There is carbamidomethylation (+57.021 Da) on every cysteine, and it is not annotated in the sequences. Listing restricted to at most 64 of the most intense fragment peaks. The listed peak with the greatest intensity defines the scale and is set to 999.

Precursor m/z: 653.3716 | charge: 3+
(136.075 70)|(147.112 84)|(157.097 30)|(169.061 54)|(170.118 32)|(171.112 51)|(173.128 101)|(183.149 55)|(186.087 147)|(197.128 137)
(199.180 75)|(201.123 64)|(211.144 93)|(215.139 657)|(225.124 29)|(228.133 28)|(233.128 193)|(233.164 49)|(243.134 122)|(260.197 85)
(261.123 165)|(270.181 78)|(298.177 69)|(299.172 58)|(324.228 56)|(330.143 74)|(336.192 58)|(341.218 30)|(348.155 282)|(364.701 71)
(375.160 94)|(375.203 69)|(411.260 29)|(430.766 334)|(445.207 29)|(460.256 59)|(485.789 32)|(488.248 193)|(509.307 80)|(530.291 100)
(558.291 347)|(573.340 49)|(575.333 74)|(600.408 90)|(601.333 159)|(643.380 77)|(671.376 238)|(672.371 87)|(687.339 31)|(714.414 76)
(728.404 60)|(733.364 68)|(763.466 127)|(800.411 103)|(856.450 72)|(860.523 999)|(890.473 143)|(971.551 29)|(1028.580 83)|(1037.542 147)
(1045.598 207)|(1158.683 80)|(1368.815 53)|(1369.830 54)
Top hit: EIPYSPLLGQPYNLIIK
Reliability: secure, 99%
Alternative assignments: none close
Modifications: none
Calculated mass: 1957.0925 Da
Explained intensity: 75%
Bond coverage: 10 of 16
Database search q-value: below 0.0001
Protein: THD domain-containing protein (NEZAVI_LOCUS13833, A0A9P0HP71)
Position in protein: 113-129
Measured neutral mass: 1957.093 Da
Order taken from the database: E1-I2, P3-S5, G9-Q10, N13-I15
Peak annotations:
(136.075 70) <immonium Y>|(147.112 84) <y1>|(157.097 30) <unassigned>|(169.061 54) <unassigned>|(170.118 32) <unassigned>|(171.112 51) <int. LG>|(173.128 101) <unassigned>|(183.149 55) <int. IP-CO>|(186.087 147) <int. GQ>|(197.128 137) <unassigned>
(199.180 75) <unassigned>|(201.123 64) <unassigned>|(211.144 93) <int. IP>|(215.139 657) <a2>|(225.124 29) <b2-H2O>|(228.133 28) <int. NL>|(233.128 193) <int. PY-CO>|(233.164 49) <unassigned>|(243.134 122) <b2>|(260.197 85) <y2>
(261.123 165) <int. PY>|(270.181 78) <unassigned>|(298.177 69) <int. SPL>|(299.172 58) <int. LGQ>|(324.228 56) <int. PLL>|(330.143 74) <int. PYS-H2O>|(336.192 58) <unassigned>|(341.218 30) <int. NLI>|(348.155 282) <int. PYS>|(364.701 71) <unassigned>
(375.160 94) <unassigned>|(375.203 69) <unassigned>|(411.260 29) <int. SPLL>|(430.766 334) <y7^2>|(445.207 29) <int. PYSP>|(460.256 59) <unassigned>|(485.789 32) <unassigned>|(488.248 193) <int. PYNL>|(509.307 80) <int. PLLGQ>|(530.291 100) <unassigned>
(558.291 347) <int. PYSPL>|(573.340 49) <unassigned>|(575.333 74) <unassigned>|(600.408 90) <y5>|(601.333 159) <int. PYNLI>|(643.380 77) <unassigned>|(671.376 238) <int. PYSPLL>|(672.371 87) <unassigned>|(687.339 31) <b6>|(714.414 76) <int. PYNLII>
(728.404 60) <unassigned>|(733.364 68) <unassigned>|(763.466 127) <y6>|(800.411 103) <b7>|(856.450 72) <unassigned>|(860.523 999) <y7>|(890.473 143) <unassigned>|(971.551 29) <y8-NH3>|(1028.580 83) <y9-NH3>|(1037.542 147) <unassigned>
(1045.598 207) <y9>|(1158.683 80) <y10>|(1368.815 53) <y12>|(1369.830 54) <y12 13C>

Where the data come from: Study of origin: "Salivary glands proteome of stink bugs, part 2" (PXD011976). Sample origin: Nezara viridula. Enzymatic digestion was performed using trypsin. Which instrument? Q Exactive Plus.